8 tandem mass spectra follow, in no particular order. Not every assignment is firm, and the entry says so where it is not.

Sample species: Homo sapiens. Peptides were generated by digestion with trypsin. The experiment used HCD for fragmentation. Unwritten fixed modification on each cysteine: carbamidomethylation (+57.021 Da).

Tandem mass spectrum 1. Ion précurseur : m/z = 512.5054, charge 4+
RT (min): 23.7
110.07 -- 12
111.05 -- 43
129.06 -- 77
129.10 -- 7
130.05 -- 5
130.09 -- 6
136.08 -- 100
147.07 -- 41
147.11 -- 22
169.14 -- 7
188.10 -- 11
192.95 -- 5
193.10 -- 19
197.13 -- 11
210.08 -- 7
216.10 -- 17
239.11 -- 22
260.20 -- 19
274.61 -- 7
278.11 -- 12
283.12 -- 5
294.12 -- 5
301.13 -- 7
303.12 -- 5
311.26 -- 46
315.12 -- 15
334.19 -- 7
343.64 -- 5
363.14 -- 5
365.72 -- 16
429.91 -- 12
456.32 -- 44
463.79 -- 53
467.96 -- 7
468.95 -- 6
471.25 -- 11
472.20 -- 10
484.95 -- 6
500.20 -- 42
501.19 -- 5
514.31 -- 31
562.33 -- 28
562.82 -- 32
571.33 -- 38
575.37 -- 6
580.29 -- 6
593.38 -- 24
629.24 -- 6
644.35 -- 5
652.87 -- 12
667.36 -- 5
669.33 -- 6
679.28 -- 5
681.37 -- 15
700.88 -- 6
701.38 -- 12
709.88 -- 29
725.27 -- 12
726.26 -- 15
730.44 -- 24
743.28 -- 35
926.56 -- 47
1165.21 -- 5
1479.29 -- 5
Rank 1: THM[Oxidation]NEGGYNTPVHHPVIK
Confidence: almost certain
Peak annotations:
136.08,Imm-Y
463.79,y8++
926.56,y8+
456.32,y4+
500.20,b4+
571.33,y10++
743.28,b7+
562.82,y10-NH3++
514.31,y9++
709.88,y13++
562.33,y10-H2O++
730.44,y6+
593.38,y5+
147.11,y1+
239.11,b2+
260.20,y2+
216.10,int NT
365.72,y6++
681.37,y12++
315.12,b5++
726.26,b7-NH3+
725.27,b7-H2O+
701.38,y13-NH3++
110.07,Imm-H
652.87,y11++
278.11,int YN
197.13,int PV
188.10,int NT-CO
471.25,int PVHH
472.20,a4+
129.10,y1-H2O+
169.14,int PV-CO
334.19,int PVH
130.09,y1-NH3+
700.88,y13-H2O++
629.24,b5+
343.64,b6++
679.28,b7-CH4SO+
363.14,b7-H2O++
644.35,y11-NH3++

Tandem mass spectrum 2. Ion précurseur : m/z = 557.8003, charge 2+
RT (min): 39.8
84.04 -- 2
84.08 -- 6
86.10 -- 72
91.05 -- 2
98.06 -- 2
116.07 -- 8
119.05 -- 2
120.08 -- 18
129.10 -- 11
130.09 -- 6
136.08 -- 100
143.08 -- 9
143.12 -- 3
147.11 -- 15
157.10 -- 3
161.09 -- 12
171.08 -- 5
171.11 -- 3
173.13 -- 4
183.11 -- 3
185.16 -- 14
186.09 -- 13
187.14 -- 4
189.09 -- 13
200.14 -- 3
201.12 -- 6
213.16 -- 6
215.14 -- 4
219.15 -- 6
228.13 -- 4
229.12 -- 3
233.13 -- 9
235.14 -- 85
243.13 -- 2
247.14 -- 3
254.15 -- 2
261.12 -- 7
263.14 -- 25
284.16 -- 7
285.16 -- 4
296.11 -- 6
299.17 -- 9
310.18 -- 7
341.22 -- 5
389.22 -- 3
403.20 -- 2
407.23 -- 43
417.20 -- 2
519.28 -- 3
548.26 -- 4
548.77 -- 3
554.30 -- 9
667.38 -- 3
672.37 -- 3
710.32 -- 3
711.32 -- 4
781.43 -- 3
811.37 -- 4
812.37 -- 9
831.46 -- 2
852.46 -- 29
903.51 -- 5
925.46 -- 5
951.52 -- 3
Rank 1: YVANLFPYK
Confidence: more likely than not
Could also be: YVANIFPYK (less likely)
Peak annotations (top candidate):
136.08,Imm-Y
235.14,a2+
86.10,Imm-L/I
407.23,y3+
852.46,y7+
263.14,b2+
120.08,Imm-F
147.11,y1+
186.09,int AN
129.10,y1-H2O+
554.30,y4+
299.17,int ANL
233.13,int PY-CO
261.12,int PY
310.18,y2+
130.09,y1-NH3+
84.08,Imm-K-NH3
228.13,int NL
781.43,y6+
200.14,int NL-CO
171.11,int VA
389.22,y3-H2O+
143.12,int VA-CO
667.38,y5+
951.52,y8+

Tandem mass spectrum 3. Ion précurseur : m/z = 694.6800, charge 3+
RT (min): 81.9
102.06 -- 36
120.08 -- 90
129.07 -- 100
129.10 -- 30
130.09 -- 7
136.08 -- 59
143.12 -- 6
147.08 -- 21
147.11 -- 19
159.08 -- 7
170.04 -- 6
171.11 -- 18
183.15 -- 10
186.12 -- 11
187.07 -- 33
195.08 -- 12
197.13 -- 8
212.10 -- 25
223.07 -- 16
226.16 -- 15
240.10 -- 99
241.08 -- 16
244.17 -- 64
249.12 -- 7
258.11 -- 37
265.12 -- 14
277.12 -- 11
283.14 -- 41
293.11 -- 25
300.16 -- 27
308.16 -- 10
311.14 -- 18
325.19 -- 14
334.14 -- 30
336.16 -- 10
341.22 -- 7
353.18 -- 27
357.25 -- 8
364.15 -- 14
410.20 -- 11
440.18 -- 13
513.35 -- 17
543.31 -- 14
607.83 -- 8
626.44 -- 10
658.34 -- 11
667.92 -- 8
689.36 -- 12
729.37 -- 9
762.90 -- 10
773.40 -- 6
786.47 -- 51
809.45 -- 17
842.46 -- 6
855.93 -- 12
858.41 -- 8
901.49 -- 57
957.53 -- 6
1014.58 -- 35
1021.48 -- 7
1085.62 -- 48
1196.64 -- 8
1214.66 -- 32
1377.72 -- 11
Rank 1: EQLGEFYEALDCLRIPK at M+1
Confidence: highly likely
Peak annotations:
240.10,b2-H2O+
120.08,Imm-F
244.17,y2+
136.08,Imm-Y
901.49,y7+
786.47,y6+
1085.62,y9+
283.14,int FY-CO
258.11,b2+
102.06,a1+
1014.58,y8+
187.07,int GE
1214.66,y10+
334.14,int GEF
129.10,y1-H2O+
300.16,int LGE
353.18,b3-H2O+
293.11,int YE
147.11,y1+
311.14,int FY
171.11,int LG
513.35,y4+
241.08,b2-NH3+
226.16,y2-H2O+
364.15,int YEA
265.12,int YE-CO
543.31,y9++
440.18,int EFY
689.36,y11++
855.93,y14++
1377.72,y11+
410.20,b4-H2O+
277.12,int EF
762.90,y12++
626.44,y5+
1196.64,y10-H2O+
607.83,y10++
357.25,y3+
249.12,int EF-CO
130.09,y1-NH3+
159.08,int GE-CO
143.12,int LG-CO

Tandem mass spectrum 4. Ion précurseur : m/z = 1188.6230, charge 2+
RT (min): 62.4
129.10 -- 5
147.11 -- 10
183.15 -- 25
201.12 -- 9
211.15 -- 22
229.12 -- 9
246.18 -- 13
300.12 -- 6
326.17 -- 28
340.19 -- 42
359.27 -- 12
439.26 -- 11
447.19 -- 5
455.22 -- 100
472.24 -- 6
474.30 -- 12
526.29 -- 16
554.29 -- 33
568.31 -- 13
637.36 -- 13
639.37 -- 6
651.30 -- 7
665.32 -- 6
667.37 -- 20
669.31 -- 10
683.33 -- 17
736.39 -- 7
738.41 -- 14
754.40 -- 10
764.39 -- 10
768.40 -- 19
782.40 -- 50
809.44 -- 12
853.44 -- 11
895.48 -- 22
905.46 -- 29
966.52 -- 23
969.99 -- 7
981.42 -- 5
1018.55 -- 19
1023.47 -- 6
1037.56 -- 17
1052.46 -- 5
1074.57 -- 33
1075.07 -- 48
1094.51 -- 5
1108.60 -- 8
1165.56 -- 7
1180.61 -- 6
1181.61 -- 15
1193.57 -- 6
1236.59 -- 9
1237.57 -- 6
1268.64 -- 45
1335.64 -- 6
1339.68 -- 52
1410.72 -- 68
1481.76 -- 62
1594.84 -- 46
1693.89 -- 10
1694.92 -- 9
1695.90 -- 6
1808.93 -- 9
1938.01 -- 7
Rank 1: DLPIEDVLAAASYLHMYDIVK
Confidence: almost certain
Peak annotations:
455.22,int PIED
1410.72,y12+
1481.76,y13+
1339.68,y11+
782.40,b7+
1075.07,y19++ isotope
1594.84,y14+
1268.64,y10+
340.19,int PIE
554.29,int PIEDV
1074.57,y19++
905.46,y7+
326.17,b3+
183.15,int LP-CO
966.52,b9+
895.48,b8+
211.15,int LP
667.37,int PIEDVL
1018.55,y8+
768.40,y6+
1037.56,b10+
683.33,b6+
1181.61,y9+
637.36,y5+
246.18,y2+
568.31,b5+
359.27,y3+
474.30,y4+
439.26,b4+
147.11,y1+
754.40,a7+
764.39,b7-H2O+
229.12,b2+
1808.93,y16+
201.12,a2+
1108.60,b11+
665.32,b6-H2O+
129.10,y1-H2O+

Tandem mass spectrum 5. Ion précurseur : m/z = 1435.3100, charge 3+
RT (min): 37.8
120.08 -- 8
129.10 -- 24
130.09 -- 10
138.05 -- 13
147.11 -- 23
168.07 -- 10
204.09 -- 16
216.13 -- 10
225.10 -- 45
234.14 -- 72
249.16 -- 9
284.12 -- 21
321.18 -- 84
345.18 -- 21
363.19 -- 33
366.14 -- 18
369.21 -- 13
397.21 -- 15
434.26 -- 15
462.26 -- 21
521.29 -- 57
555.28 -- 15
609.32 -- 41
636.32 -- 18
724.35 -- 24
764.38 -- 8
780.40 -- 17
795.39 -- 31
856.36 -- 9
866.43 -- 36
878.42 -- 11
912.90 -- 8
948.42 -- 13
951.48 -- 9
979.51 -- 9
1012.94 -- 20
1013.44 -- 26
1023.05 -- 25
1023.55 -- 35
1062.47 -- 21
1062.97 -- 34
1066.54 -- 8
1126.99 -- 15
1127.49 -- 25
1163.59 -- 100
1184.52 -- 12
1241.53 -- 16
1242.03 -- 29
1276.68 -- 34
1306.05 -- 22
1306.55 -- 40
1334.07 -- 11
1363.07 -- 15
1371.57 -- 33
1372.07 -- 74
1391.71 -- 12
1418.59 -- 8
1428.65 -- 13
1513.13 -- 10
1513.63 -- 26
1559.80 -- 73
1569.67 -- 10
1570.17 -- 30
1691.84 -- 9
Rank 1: [Carbamyl]-ECCEKPLLEKSHCIAEVENDEMPADLPSLAADFVESK
Confidence: highly likely
Peak annotations:
1163.59,y11+
1559.80,y15+
234.14,y2+
609.32,y5+
866.43,y8+
1276.68,y12+
363.19,y3+
795.39,y7+
129.10,y1-H2O+
724.35,y6+
147.11,y1+
462.26,y4+
345.18,y3-H2O+
284.12,int PAD
780.40,y15++
397.21,int PADL
555.28,int PSLAAD
369.21,int PSLA
1184.52,b9-H2O+
1391.71,y13+
130.09,y1-NH3+
216.13,y2-H2O+
979.51,y9+
120.08,Imm-F
1066.54,y10+

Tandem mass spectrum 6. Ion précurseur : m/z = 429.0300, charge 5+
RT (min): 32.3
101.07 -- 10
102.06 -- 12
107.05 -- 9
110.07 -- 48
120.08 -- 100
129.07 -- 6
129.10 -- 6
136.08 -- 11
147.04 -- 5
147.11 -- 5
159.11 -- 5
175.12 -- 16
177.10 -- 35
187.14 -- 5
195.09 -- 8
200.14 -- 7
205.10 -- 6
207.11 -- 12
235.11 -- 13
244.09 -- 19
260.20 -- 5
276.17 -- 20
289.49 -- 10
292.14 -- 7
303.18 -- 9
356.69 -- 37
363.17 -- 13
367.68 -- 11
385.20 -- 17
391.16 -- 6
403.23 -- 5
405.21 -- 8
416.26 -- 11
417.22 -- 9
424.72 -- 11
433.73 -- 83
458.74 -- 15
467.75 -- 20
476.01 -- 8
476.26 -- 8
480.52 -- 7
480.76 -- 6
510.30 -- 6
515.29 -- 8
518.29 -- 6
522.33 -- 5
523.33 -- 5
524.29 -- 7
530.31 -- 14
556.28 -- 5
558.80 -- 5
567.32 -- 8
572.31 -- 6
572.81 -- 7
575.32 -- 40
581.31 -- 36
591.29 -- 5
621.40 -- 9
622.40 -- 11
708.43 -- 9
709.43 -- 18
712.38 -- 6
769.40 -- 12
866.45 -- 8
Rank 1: GFQHLLHTLN[Deamidated]LPGHGLETR
Confidence: more likely than not
Could also be: GFQHLLHTLNLPGHGLETR at M+1 (less likely)
Peak annotations (top candidate):
120.08,Imm-F
433.73,y8++
110.07,Imm-H
575.32,y5+
356.69,y6++
177.10,a2+
276.17,y2+
467.75,b8++
385.20,y7++
175.12,y1+
458.74,b8-H2O++
102.06,Imm-E
769.40,y7+
424.72,y8-H2O++
289.49,y8+++
101.07,Imm-Q
417.22,b7++
405.21,y3+
195.09,int GH
515.29,b9-H2O++
866.45,y8+
524.29,b9++
292.14,int PGH
712.38,y6+
205.10,b2+
518.29,y4+
591.29,int PGHGLE

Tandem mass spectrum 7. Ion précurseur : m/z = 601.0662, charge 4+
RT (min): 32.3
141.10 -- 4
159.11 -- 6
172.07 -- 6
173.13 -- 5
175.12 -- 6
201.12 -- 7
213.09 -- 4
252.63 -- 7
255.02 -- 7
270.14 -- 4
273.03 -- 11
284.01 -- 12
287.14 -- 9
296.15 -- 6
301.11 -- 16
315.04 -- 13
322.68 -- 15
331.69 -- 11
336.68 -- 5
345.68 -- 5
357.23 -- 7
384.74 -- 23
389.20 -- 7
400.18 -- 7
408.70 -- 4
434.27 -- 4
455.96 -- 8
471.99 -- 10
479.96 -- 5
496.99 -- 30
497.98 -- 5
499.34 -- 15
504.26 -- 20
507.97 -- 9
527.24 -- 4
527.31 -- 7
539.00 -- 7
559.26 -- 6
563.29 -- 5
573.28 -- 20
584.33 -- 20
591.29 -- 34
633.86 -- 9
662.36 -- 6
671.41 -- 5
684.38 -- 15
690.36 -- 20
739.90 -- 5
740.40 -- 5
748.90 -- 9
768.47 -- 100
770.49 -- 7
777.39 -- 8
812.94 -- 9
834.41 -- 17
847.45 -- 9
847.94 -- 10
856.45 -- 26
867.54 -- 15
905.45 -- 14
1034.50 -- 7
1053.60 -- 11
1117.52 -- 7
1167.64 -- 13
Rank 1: RSLM[Oxidation]SVSGAETVNGEVPATPVKR
Confidence: almost certain
Peak annotations:
768.47,y7+
591.29,b5+
856.45,y17++
384.74,y7++
690.36,b6+
504.26,b4+
584.33,y11++
573.28,b5-H2O+
834.41,b8+
301.11,int NGE
499.34,y4+
867.54,y8+
684.38,y13++
905.45,b9+
1167.64,y11+
1053.60,y10+
847.94,y17-NH3++
287.14,b5-H2O++
748.90,y14++
633.86,y12++
847.45,y17-H2O++
812.94,y16++
777.39,b7+
1034.50,b10+
389.20,b7++
400.18,int VNGE
1117.52,b11-H2O+
201.12,int SL
357.23,b3+
252.63,b4++
662.36,a6+
172.07,int NG
559.26,b11-H2O++
296.15,b5++
175.12,y1+
563.29,a5+
173.13,int SL-CO
671.41,y6+
336.68,b6-H2O++
740.40,y14-NH3++
345.68,b6++
739.90,y14-H2O++
408.70,b8-H2O++
270.14,int PAT
434.27,y8++

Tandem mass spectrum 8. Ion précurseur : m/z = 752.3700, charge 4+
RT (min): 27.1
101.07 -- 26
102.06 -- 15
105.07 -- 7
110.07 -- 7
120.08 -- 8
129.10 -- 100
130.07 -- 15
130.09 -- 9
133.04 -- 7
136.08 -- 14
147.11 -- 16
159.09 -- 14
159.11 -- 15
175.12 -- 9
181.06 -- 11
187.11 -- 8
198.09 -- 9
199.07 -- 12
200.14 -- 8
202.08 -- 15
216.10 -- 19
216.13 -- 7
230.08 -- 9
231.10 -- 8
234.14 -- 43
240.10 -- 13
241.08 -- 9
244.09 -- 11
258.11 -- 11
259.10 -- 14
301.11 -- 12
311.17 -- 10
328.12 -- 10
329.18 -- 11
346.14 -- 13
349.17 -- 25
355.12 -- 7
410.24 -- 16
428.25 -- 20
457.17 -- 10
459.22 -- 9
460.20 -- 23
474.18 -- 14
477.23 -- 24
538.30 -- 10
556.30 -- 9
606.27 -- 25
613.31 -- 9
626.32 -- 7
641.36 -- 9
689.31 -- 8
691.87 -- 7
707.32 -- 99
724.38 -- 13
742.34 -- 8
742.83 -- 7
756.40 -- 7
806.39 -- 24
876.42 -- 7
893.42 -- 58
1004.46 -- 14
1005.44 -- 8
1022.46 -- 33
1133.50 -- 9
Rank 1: EAKVQWKVDNALQSGNSQESVTEQDSK at M+1
Confidence: highly likely
Peak annotations:
129.10,y1-H2O+
707.32,y6+
893.42,y8+
234.14,y2+
1022.46,y9+
101.07,Imm-Q
606.27,y5+
349.17,y3+
806.39,y7+
477.23,y4+
460.20,y4-NH3+
428.25,b4+
216.10,int QS
147.11,y1+
410.24,b4-H2O+
159.11,int SV-CO
202.08,int NS
102.06,a1+
159.09,Imm-W
474.18,int TEQD
259.10,int SGN
1004.46,y9-H2O+
346.14,int SGNS
240.10,int QE-H2O
724.38,b6-H2O+
301.11,int DNA
244.09,int QD
258.11,int QE
329.18,b3+
311.17,b3-H2O+
538.30,b5-H2O+
198.09,int QS-H2O
130.09,y1-NH3+
230.08,int DN
1133.50,y10-NH3+
556.30,b5+
459.22,y4-H2O+
1005.44,y9-NH3+
231.10,int TE
187.11,int SV
689.31,y6-H2O+
200.14,int AK
216.13,y2-H2O+
691.87,b12++